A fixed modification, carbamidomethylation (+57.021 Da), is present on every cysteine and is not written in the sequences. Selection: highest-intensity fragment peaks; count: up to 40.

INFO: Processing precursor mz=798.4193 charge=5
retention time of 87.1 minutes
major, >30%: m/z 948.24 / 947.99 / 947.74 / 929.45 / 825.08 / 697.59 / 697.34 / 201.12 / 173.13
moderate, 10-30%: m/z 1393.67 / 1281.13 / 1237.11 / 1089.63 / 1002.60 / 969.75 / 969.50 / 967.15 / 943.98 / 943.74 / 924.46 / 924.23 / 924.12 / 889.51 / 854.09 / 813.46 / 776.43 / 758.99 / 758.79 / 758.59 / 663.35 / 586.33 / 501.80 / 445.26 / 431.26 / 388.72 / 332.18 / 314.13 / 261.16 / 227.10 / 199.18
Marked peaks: 929.45 = y24^3+, 201.12 = b2, 173.13 = a2, 825.08 = y21^3+, 854.09 = y22^3+, 1237.11 = y21^2+, 314.13 = int(PDT), 967.15 = y25^3+, 1393.67 = y24^2+, 663.35 = int(PDTVLH), 1089.63 = b10, 261.16 = y2
Best hit: ISPDTVLHLILPESPGSHEESREYSLEEVKELLNK (tentative)

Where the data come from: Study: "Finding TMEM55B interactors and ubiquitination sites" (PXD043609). Organism(s): Homo sapiens. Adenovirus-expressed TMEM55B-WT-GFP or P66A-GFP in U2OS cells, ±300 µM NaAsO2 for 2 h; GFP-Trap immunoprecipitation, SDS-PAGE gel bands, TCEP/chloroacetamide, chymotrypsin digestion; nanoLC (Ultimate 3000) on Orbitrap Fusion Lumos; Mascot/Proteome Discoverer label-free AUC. Run on Orbitrap Fusion Lumos, fragmented with HCD.